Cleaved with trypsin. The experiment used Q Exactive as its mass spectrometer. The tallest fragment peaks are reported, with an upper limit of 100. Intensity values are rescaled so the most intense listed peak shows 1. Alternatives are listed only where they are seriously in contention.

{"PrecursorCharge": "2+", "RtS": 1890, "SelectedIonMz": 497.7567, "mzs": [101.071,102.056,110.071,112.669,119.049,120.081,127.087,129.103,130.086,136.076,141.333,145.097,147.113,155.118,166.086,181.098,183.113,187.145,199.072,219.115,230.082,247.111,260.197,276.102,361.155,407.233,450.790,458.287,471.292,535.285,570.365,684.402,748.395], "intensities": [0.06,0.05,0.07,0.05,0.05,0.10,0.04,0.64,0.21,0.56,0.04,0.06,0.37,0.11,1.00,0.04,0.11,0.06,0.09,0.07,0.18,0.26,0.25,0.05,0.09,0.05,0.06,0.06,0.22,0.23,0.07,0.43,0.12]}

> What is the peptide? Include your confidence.
* VM[+15.9949]NVGAM[+15.9949]IK (confidence 99%)

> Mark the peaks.
129.103: y1-H2O
130.086: y1-NH3
147.113: y1
183.113: b2-CH4SO
219.115: a2
247.111: b2
260.197: y2
276.102: internal-GAM[+15.9949]
361.155: b3
407.233: y3
471.292: y5-CH4SO
570.365: y6-CH4SO
684.402: y7-CH4SO